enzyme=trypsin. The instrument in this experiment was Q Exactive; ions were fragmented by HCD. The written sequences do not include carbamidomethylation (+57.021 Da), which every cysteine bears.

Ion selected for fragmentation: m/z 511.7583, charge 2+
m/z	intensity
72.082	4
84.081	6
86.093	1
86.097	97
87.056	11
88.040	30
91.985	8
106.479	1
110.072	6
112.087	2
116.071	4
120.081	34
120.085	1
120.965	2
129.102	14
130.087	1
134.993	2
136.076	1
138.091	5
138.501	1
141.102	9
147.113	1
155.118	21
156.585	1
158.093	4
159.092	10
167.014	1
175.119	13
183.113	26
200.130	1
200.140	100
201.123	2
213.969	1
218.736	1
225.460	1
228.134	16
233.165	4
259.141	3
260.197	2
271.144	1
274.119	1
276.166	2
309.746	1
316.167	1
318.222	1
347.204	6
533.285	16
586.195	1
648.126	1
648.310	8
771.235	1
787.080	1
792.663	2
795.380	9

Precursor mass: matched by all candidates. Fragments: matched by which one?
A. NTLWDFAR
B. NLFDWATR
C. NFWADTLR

Answer: B
Matched b and y ion counts: 1 for A, 7 for B and 1 for C.

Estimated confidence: very high
Ion assignments: 200.140 a2, 86.097 L/I immonium, 120.081 F immonium, 88.040 D immonium, 228.134 b2, 533.285 y4, 175.119 y1, 87.056 a1, 159.092 W immonium, 795.380 y6, 648.310 y5, 347.204 y3, 158.093 y1-NH3, 259.141 y2-NH3, 276.166 y2, 112.087 R-NH3 immonium